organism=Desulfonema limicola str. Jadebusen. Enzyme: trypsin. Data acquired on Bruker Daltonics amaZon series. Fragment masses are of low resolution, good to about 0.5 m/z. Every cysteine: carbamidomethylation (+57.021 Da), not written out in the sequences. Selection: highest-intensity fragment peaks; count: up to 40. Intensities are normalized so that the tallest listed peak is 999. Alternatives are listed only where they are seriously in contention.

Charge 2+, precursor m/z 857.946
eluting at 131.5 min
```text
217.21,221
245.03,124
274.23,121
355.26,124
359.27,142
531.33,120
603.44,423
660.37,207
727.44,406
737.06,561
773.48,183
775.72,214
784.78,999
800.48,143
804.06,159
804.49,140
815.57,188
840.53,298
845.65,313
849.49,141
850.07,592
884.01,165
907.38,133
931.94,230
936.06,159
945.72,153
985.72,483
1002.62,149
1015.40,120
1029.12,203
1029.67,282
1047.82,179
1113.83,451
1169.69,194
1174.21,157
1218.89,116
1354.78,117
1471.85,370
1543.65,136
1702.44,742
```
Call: GLVQVTDASAIEAVVDK
Estimated probability: 0.90
Mods: none
Chemical formula: C74H127N19O27
Backbone bonds with an ion: 7 of 16
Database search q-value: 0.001
Source protein: Aspartyl/glutamyl-tRNA(Asn/Gln) amidotransferase subunit B (gatB, A0A975BDB8)
Position in protein: 417-433
Measured neutral mass: 1713.877 Da
Order not shown by the fragments: G1-V5, T6-D7, S9-A10, A13-V14, V15-K17
Fragment ions: 531.33 y5; 660.37 y6; 773.48 y7; 931.94 y9; 1002.62 y10; 1218.89 y12; 784.78 b8; 1354.78 b14; 985.72 y10-17